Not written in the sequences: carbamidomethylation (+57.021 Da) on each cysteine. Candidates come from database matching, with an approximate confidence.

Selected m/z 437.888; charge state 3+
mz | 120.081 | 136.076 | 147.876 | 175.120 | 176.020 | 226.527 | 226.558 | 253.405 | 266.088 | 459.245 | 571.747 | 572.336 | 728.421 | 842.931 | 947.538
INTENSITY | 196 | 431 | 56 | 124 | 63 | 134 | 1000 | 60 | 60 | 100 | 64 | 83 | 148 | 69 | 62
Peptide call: SGYFEGVIFHR - probable
Modifications: none; Share of listed intensity explained: 41%; Cleavages seen: 4 of 10; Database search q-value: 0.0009; Observed mass: 1310.642 Da; Order taken from the database: S1-E5, G6-V7, F9-H10
Marked peaks:
175.120  y1
459.245  y3
572.336  y4
728.421  y6
120.081  imm(F)
136.076  imm(Y)

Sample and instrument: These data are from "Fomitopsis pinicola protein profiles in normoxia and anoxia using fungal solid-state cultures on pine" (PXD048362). Sample from Fomitopsis pinicola. The protease used was trypsin. Data acquired on Orbitrap Exploris 480.